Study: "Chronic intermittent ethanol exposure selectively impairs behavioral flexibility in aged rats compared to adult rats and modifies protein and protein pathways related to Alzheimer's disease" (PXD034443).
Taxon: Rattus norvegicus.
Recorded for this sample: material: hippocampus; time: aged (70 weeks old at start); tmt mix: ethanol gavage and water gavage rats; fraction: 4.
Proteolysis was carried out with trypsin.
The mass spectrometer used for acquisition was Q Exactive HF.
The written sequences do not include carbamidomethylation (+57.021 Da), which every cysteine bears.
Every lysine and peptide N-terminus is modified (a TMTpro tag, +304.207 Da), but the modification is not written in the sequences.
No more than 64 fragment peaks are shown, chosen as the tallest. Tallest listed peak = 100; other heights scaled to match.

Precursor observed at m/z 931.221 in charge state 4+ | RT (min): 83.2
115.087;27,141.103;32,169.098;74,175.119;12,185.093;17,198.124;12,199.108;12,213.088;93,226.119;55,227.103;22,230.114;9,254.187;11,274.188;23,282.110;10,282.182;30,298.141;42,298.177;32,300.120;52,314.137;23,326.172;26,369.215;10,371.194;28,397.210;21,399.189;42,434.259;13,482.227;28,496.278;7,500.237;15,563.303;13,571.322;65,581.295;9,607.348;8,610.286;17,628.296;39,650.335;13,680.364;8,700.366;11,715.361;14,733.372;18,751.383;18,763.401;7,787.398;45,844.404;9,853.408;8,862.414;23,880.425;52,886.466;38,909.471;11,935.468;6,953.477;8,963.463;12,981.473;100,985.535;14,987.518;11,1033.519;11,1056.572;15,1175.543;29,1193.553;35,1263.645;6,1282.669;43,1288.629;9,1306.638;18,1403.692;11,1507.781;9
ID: EESTETPDIPAIPSDVTQPQPEAVVSEPAEVR (99%)
Mods: only the fixed ones
Backbone bonds with an ion: 19 of 31
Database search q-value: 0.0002
Protein: Microtubule-associated protein 2 (Map2, P15146)
Location: 1209-1240
Organism: Rattus norvegicus
Measured neutral mass: 3720.855 Da
Order taken from the database: P7-D8, A11-Q18, P19-Q20, P21-E22, P28-E30
Ions assigned: 141.103 -> int(PA-CO), 169.098 -> int(PA), 175.119 -> y1, 185.093 -> int(PS), 198.124 -> int(QP-CO), 199.108 -> int(TP), 213.088 -> int(PD), 226.119 -> int(QP), 227.103 -> int(PE), 230.114 -> int(TQ), 274.188 -> y2, 282.110 -> int(PSD-H2O), 282.182 -> int(IPA), 298.141 -> int(PEA), 298.177 -> int(IPS), 300.120 -> int(PSD), 314.137 -> int(TPD), 326.172 -> int(PDI), 369.215 -> int(AIPS), 397.210 -> int(DIPA), 399.189 -> int(PSDV), 434.259 -> b1, 496.278 -> int(PEAVV), 500.237 -> int(PSDVT), 563.303 -> b2, 571.322 -> y5, 581.295 -> int(PAIPSD), 607.348 -> int(PDIPAI), 628.296 -> int(PSDVTQ), 650.335 -> b3, 700.366 -> y6, 733.372 -> b4-H2O, 751.383 -> b4, 787.398 -> y7, 862.414 -> b5-H2O, 880.425 -> b5, 886.466 -> y8, 909.471 -> y17-H2O^2, 953.477 -> a6, 963.463 -> b6-H2O, 981.473 -> b6, 985.535 -> y9, 1056.572 -> y10, 1175.543 -> b8-H2O, 1193.553 -> b8, 1282.669 -> y12, 1288.629 -> b9-H2O, 1306.638 -> b9, 1403.692 -> b10, 1507.781 -> y14